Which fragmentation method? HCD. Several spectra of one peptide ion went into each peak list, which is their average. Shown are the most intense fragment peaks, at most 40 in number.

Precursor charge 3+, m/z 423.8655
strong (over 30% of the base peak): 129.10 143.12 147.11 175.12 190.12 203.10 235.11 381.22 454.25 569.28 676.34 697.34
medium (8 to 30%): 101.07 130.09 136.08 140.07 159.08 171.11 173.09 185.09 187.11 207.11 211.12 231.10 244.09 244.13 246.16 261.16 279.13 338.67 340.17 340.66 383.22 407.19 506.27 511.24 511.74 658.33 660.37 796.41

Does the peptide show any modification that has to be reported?
Nope.

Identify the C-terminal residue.
Arginine, R.

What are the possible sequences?
TEQDVQDAHAR (confident)

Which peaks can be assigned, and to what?
imm(Q) = 101.07 | y1 = 175.12 | a2 = 203.10 | b2 = 231.10 | y2 = 246.16 | y6-H2O++ = 340.17 | y6-NH3++ = 340.66 | y3 = 383.22 | y4 = 454.25 | y9-H2O++ = 511.24 | y9-NH3++ = 511.74 | y5 = 569.28 | y6 = 697.34 | y7 = 796.41

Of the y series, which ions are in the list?
y1, y2, y3, y4, y5, y6 and y7.